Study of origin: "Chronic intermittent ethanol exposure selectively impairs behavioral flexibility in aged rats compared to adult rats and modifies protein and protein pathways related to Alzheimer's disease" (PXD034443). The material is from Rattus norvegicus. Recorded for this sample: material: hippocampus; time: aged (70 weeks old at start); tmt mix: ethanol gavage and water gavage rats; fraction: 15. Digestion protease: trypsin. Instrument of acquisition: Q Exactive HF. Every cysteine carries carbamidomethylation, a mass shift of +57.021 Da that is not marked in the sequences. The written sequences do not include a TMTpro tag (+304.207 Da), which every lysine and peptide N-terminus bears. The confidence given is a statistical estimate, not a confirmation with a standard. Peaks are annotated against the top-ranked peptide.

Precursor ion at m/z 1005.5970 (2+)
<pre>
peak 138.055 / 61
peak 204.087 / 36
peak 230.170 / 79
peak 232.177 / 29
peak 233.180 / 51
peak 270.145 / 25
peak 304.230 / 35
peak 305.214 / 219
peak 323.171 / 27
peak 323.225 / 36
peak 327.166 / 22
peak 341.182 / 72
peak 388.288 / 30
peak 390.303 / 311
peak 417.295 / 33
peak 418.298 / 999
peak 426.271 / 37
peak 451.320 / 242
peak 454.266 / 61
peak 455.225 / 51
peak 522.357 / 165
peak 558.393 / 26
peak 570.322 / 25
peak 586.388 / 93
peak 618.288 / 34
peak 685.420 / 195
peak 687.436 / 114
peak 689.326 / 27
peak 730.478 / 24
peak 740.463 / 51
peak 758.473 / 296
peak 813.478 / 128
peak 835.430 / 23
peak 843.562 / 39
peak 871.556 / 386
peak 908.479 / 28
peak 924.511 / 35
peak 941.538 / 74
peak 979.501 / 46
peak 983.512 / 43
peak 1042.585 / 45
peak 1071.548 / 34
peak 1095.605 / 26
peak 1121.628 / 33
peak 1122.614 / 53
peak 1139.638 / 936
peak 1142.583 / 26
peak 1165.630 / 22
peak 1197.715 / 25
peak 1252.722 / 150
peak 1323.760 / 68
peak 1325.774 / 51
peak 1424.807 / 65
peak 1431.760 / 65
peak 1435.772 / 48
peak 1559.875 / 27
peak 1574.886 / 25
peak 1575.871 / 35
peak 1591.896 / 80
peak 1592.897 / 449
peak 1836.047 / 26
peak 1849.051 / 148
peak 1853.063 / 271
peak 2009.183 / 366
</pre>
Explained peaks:
451.320 → y1 +K
522.357 → y2 +A
685.420 → y3 +Y
813.478 → y4 +Q
941.538 → y5 +Q
1042.585 → y6 +T
1139.638 → y7 +P
570.322 → y7^2
1252.722 → y8 +L
1323.760 → y9 +A
1424.807 → y10 +T
1592.897 → y12 +PA
418.298 → b1 +L
586.388 → b3 +PA
687.436 → b4 +T
758.473 → b5 +A
871.556 → b6 +L
1197.715 → b9 +PTQ
1325.774 → b10 +Q
1559.875 → b12 +YA
924.511 → y5-17
1121.628 → y7-18
1122.614 → y7-17
1574.886 → y12-18
1575.871 → y12-17
740.463 → b5-18
390.303 → a1
558.393 → a3
730.478 → a5
843.562 → a6
270.145 → PAT internal
327.166 → PTQ internal
341.182 → PATA internal
454.266 → PATAL internal
455.225 → PTQQ internal
618.288 → PTQQY internal
689.326 → PTQQYA internal
305.214 → intact tag
Match: LPATALPTQQYAK, probability 99%
Chemical formula: C80[13C]14H154N18[15N]4O25; Calculated mass: 2009.1807 Da; Share of listed intensity explained: 77%; Bond coverage: 11 of 12; Stretches of unproven order: P2-A3